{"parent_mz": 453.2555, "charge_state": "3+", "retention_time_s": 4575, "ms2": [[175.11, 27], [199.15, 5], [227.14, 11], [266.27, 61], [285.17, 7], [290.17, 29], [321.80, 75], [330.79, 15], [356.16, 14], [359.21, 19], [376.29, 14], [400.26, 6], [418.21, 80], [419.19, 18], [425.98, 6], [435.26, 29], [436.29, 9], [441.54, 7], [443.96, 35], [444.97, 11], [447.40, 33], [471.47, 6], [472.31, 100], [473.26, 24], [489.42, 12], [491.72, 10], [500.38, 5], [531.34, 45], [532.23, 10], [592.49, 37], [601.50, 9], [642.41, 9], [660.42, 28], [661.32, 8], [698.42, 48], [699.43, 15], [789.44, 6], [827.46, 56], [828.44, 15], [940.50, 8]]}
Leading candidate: [Acetyl]-EEGGNLGGLIK[TMT6plex] (prob. 70%); else [TMT6plex]-ELPDTVGELR (prob. 5%)
Neutral mass: 1356.745 Da
Interpreted peaks for the first candidate:
b6++	321.80
y5++ or y1-NH3	359.21
y1	376.29
b9++	435.26
parent-H2O+++	447.40
y2-H2O	471.47
y7++	472.31
y2	489.42
b10++	491.72
b6	642.41

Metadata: The sample analysed here came from Homo sapiens. Protein cleavage by trypsin. Fragment spectra were generated by CID and measured on Orbitrap Fusion. Fragment tolerance: 0.5 m/z.